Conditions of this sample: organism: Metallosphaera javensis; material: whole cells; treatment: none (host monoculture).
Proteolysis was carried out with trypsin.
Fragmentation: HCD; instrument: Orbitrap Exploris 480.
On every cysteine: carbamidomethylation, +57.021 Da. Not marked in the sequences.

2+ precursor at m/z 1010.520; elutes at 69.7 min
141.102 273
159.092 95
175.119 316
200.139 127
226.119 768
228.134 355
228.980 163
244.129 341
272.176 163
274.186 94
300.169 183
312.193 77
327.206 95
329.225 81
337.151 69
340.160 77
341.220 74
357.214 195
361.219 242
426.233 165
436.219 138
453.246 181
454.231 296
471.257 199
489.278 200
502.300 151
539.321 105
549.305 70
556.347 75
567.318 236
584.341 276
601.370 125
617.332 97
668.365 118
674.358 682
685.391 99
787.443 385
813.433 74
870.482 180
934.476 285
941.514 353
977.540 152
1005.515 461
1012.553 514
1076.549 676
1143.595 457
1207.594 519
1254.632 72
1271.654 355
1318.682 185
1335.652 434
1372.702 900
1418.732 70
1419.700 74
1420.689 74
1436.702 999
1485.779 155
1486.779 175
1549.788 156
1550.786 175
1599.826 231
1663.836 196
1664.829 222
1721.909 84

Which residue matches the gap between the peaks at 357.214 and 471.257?
Subtraction gives 114.043, which matches the residue mass of asparagine (N) (114.043).

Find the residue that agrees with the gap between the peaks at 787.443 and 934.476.
The difference is 147.033, which corresponds to methionine (M) with oxidation, residue mass 147.035.

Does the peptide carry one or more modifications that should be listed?
Yes (oxidation on M12).

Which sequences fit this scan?
GSVLNITQMAAM[Oxidation]LGQQSVR (0.99)

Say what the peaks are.
m/z 175.12: y1
m/z 200.14: int LN-CO
m/z 226.12: b3-H2O
m/z 228.13: int LN
m/z 244.13: b3
m/z 274.19: y2
m/z 341.22: int LNI
m/z 357.21: b4
m/z 361.22: y3
m/z 453.25: b5-H2O
m/z 454.23: b5-NH3
m/z 471.26: b5
m/z 489.28: y4
m/z 556.35: a6
m/z 567.32: b6-NH3
m/z 584.34: b6
m/z 617.33: y5
m/z 668.37: b7-NH3
m/z 674.36: y6
m/z 685.39: b7
m/z 787.44: y7
m/z 870.48: y8-CH4SO
m/z 934.48: y8
m/z 941.51: y9-CH4SO
m/z 1005.52: y9
m/z 1012.55: y10-CH4SO
m/z 1076.55: y10
m/z 1143.60: y11-CH4SO
m/z 1207.59: y11
m/z 1271.65: y12-CH4SO
m/z 1335.65: y12
m/z 1372.70: y13-CH4SO
m/z 1436.70: y13
m/z 1485.78: y14-CH4SO
m/z 1486.78: y14-CH4SO M+1
m/z 1549.79: y14
m/z 1550.79: y14 M+1
m/z 1599.83: y15-CH4SO
m/z 1663.84: y15
m/z 1664.83: y15 M+1

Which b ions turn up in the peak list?
b3, b4, b5, b6 and b7.